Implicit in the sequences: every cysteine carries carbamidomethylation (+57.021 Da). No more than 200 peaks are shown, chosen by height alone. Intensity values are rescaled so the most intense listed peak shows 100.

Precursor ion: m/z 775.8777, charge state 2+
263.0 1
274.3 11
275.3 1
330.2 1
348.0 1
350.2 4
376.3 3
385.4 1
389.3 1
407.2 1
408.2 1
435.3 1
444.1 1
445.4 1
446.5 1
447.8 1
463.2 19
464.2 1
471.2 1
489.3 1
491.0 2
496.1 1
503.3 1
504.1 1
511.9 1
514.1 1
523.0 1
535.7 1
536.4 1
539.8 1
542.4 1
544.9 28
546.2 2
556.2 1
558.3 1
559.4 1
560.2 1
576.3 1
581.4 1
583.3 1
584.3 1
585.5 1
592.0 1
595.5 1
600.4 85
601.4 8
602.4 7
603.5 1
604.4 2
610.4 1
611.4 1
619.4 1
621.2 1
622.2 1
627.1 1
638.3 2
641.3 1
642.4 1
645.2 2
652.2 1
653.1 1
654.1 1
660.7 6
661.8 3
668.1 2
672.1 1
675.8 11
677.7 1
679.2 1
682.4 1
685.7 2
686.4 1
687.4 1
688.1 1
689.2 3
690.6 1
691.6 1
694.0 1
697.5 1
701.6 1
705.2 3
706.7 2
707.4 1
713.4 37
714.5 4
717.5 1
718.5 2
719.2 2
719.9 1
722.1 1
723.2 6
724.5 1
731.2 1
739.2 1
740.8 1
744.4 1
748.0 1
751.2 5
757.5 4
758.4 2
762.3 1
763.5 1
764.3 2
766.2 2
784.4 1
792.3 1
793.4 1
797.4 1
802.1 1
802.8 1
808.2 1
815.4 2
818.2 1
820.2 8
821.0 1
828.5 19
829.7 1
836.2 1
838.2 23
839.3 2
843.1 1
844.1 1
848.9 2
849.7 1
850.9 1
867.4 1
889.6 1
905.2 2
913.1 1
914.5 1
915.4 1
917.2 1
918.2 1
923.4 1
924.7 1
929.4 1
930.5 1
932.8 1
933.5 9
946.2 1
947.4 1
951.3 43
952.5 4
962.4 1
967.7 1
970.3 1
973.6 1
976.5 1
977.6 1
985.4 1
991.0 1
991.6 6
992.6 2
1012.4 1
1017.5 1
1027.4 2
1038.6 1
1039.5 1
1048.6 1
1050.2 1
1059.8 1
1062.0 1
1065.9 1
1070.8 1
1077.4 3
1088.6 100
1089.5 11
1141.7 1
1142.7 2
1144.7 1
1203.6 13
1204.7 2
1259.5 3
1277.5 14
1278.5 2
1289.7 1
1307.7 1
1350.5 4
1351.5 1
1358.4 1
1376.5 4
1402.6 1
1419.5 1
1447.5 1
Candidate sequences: {"LSFDPYDLPNDVR": 0.99}
Modified residues: none
Elemental formula: C70H103N17O23
Calculated mass: 1549.7413 Da
Error: -0.3 ppm
Share of listed intensity explained: 72%
Cleavages seen: 9 of 12
Observed mass: 1549.741 Da
Annotated peaks: 274.3 -> y2; 463.2 -> b4; 464.2 -> b4 M+1; 544.9 -> y9 2+; 600.4 -> y5; 601.4 -> y5 M+1; 675.8 -> y11 2+; 705.2 -> b6-H2O; 713.4 -> y6; 714.5 -> y6 M+1; 723.2 -> b6; 820.2 -> b7-H2O; 828.5 -> y7; 838.2 -> b7; 839.3 -> b7 M+1; 933.5 -> b8-H2O; 951.3 -> b8; 952.5 -> b8 M+1; 991.6 -> y8; 992.6 -> y8 M+1; 1088.6 -> y9; 1089.5 -> y9 M+1; 1203.6 -> y10; 1204.7 -> y10 M+1; 1259.5 -> b11-H2O; 1277.5 -> b11; 1278.5 -> b11 M+1; 1350.5 -> y11; 1351.5 -> y11 M+1; 1376.5 -> b12

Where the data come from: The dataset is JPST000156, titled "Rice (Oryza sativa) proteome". Sample species: Oryza sativa. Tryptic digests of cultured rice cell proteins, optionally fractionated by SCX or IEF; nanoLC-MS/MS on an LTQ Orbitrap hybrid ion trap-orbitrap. Sample details: material: undifferentiated cultured cells; extract: tryptic digest. The enzyme used for digestion was trypsin. MS instrument: LTQ Orbitrap. Fragment masses are of low resolution, good to about 0.5 m/z.